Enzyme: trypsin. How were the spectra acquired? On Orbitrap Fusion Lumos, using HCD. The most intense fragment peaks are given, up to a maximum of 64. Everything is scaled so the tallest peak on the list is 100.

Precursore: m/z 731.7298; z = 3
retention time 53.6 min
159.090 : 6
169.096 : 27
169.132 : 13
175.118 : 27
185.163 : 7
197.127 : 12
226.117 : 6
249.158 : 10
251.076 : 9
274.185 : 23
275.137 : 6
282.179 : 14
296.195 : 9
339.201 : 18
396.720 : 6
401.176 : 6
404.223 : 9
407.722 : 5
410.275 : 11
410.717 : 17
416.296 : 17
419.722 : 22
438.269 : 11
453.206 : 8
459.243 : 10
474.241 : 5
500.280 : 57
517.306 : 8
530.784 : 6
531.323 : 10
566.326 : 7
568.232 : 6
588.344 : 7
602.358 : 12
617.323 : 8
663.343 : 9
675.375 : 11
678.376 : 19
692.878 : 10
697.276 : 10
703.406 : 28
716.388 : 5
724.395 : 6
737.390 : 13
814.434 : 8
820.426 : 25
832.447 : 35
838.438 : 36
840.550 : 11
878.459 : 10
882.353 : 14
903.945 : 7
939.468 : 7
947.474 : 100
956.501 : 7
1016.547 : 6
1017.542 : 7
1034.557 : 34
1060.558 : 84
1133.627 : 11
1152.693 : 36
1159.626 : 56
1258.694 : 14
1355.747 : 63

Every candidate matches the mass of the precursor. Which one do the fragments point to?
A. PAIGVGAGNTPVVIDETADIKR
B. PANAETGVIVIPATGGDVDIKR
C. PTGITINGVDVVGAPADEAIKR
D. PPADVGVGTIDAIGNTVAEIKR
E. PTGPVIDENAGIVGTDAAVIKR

A
Matched b and y ions: 26 for A, 4 for B, 2 for C, 2 for D and 2 for E.

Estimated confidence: 0.99
Labelled peaks:
  175.118 y1
  416.296 y3
  531.323 y4
  602.358 y5
  703.406 y6
  832.447 y7
  947.474 y8
  474.241 y8++
  1060.558 y9
  530.784 y9++
  1159.626 y10
  1258.694 y11
  1355.747 y12
  678.376 y12++
  814.434 y15++
  878.459 y17++
  956.501 y19++
  169.096 b2
  282.179 b3
  339.201 b4
  438.269 b5
  566.326 b7
  737.390 b9
  838.438 b10
  1034.557 b12
  1133.627 b13
  407.722 y7-H2O++
  820.426 b10-H2O
  1016.547 b12-H2O
  410.275 a5
  169.132 int PV-CO
  197.127 int PV
  296.195 int PVV